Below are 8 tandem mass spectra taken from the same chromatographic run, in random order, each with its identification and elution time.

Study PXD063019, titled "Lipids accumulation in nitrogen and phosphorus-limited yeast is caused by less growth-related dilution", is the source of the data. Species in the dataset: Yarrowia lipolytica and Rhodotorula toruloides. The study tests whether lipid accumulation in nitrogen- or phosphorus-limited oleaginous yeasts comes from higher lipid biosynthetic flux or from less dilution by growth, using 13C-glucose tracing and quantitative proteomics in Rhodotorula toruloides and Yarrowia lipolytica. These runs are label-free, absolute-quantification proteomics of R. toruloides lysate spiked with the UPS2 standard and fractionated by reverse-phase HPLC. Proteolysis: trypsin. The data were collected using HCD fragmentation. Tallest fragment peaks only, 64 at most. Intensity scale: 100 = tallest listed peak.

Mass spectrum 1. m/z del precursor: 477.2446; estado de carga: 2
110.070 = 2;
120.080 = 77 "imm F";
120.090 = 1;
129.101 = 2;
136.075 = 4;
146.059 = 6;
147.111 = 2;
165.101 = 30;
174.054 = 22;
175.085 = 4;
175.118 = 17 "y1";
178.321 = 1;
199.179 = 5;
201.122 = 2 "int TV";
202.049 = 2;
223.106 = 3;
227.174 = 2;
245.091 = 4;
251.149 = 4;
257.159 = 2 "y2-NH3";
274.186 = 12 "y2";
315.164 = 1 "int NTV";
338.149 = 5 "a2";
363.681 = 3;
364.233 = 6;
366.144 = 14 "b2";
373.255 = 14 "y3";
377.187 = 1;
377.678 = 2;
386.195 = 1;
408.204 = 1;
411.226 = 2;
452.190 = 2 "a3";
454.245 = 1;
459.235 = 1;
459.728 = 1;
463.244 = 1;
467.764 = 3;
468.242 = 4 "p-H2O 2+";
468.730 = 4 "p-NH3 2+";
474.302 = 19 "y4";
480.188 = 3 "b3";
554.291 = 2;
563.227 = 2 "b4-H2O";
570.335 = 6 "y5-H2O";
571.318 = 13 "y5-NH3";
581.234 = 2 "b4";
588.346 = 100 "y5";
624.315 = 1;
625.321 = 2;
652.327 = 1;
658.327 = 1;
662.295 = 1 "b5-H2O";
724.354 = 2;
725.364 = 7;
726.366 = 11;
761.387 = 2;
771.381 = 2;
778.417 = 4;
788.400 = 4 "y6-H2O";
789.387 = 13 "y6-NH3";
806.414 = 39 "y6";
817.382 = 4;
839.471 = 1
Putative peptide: FW[Dioxidation]NTVVR
Probability: 0.90
Retention time: 43.6 min

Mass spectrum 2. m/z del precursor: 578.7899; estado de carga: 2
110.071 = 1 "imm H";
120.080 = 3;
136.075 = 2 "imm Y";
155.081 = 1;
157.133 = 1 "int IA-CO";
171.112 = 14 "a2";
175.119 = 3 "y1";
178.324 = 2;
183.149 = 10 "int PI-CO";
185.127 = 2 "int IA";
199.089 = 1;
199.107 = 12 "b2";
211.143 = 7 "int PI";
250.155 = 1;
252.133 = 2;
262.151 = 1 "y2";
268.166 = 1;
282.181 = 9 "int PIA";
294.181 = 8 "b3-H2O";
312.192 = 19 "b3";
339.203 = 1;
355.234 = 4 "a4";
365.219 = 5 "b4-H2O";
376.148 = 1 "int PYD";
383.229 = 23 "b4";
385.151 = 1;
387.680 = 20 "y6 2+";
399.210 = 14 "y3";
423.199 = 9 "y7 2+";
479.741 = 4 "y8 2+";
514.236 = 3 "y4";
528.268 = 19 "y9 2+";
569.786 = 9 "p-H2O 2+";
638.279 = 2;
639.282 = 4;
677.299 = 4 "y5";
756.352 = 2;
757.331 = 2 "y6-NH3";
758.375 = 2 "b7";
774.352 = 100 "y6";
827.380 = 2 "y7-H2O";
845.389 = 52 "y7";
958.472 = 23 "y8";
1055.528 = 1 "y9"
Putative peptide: TPIAPYDHSR
Probability: 0.99
Retention time: 51.6 min

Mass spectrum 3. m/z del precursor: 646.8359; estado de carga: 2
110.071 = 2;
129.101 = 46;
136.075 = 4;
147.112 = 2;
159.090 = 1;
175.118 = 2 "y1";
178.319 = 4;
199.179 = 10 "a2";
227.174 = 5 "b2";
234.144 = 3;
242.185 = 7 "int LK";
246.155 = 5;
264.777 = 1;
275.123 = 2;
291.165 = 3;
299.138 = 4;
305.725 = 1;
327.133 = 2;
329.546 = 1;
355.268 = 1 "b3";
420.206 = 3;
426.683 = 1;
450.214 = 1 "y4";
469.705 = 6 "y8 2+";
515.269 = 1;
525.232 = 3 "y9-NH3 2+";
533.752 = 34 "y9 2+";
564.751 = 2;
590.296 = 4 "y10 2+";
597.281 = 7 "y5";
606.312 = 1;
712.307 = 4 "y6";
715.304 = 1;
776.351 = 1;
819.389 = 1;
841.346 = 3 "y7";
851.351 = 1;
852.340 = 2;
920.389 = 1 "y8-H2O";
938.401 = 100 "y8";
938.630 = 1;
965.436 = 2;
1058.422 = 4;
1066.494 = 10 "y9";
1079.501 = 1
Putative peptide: ILKPEDFGMSR
Probability: 0.99
Retention time: 53.7 min

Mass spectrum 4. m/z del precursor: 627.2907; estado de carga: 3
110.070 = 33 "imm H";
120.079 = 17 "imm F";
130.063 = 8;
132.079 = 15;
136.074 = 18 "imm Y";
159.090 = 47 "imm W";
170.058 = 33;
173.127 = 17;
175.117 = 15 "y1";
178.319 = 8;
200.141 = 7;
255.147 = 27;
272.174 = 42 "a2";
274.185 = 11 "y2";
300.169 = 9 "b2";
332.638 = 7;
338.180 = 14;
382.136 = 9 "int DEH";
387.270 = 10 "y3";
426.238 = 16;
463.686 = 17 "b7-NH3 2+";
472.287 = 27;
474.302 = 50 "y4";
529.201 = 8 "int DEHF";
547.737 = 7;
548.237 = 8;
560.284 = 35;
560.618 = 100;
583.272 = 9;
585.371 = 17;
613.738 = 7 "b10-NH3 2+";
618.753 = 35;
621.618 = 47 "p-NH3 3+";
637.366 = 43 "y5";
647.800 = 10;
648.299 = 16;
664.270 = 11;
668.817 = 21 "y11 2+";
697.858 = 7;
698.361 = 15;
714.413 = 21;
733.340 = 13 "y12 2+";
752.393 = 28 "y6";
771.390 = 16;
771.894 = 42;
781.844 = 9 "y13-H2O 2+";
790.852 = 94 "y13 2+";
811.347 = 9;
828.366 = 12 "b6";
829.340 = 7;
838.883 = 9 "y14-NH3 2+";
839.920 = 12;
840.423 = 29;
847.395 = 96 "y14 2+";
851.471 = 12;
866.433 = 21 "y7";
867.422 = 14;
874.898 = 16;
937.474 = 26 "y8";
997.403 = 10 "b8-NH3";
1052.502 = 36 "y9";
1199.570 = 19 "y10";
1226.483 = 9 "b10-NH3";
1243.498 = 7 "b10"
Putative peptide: WLDEHFN[Deamidated]ANDYSIVR
Probability: 0.99
Retention time: 67.6 min

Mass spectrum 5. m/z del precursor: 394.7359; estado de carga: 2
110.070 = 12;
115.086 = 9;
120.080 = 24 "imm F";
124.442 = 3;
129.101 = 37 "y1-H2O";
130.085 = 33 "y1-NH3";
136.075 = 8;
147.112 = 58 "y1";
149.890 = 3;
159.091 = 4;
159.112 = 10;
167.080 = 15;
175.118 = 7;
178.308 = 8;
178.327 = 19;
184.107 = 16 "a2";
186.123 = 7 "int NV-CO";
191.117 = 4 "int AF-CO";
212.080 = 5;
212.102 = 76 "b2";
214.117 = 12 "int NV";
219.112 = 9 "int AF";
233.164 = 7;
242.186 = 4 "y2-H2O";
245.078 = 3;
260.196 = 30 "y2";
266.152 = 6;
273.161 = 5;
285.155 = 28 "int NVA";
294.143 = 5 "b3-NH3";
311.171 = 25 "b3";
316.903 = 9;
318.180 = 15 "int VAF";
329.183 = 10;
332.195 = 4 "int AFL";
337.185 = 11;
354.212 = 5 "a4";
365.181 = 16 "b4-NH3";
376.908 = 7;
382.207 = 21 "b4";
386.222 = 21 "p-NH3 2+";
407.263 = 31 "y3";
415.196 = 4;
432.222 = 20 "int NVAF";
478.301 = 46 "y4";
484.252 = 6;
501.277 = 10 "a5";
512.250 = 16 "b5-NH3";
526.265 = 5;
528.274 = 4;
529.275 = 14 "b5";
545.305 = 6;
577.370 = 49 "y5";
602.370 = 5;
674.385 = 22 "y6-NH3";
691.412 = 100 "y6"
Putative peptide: PNVAFLK
Probability: 0.99
Retention time: 46.0 min

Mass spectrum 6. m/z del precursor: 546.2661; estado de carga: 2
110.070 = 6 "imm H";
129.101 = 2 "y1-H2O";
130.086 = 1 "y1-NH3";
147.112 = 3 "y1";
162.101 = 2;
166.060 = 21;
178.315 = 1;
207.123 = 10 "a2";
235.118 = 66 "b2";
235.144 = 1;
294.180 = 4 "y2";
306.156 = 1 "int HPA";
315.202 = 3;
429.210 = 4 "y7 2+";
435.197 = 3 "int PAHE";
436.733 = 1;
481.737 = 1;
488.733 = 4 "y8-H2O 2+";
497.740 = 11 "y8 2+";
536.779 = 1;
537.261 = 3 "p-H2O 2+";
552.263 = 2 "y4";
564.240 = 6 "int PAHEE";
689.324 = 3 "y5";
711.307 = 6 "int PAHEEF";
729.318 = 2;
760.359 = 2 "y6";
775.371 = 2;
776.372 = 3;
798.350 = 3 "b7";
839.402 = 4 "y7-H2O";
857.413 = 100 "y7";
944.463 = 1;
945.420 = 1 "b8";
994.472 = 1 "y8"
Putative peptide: PHPAHEEFK
Probability: 0.99
Retention time: 21.0 min

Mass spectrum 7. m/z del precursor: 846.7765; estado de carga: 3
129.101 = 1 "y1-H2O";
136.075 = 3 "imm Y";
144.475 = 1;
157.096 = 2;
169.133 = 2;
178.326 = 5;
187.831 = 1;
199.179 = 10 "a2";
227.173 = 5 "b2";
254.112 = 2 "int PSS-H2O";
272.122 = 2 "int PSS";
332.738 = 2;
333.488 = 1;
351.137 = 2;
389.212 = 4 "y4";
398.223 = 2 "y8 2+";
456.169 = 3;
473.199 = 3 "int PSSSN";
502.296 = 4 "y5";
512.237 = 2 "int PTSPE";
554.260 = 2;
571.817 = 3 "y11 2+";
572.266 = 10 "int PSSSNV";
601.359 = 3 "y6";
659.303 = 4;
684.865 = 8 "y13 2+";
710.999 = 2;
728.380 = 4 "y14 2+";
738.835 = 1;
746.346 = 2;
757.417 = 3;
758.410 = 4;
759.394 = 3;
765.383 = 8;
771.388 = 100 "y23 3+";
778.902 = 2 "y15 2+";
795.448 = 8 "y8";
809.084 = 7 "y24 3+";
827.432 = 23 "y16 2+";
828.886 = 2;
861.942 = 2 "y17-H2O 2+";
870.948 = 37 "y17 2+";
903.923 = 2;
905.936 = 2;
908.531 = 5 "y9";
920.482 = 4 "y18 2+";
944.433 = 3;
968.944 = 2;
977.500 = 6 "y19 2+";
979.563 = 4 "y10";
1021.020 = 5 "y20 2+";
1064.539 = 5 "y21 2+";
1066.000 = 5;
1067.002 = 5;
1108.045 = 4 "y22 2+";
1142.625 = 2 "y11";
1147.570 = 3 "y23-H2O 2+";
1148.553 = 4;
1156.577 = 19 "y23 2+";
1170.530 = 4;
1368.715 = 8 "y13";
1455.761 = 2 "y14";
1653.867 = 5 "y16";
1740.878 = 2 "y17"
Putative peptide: LLPSSSNVSPTSPEYALGHVLGANK
Probability: 0.99
Retention time: 72.1 min

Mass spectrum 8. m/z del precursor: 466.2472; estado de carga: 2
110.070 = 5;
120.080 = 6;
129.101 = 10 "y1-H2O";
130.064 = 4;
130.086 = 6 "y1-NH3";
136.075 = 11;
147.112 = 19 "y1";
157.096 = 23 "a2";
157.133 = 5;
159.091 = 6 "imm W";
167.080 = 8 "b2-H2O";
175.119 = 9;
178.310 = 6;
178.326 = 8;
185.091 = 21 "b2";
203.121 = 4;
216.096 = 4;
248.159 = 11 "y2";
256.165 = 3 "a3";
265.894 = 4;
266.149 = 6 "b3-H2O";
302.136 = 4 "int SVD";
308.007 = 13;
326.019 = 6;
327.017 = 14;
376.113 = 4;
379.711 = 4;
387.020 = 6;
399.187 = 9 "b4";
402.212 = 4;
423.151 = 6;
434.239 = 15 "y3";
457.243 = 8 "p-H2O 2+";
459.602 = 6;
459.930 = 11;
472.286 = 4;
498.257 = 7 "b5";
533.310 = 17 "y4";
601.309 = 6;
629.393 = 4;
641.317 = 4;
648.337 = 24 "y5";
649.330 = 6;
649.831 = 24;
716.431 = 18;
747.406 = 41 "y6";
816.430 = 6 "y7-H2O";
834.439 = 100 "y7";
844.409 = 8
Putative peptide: PSVDVWTK
Probability: 0.99
Retention time: 52.0 min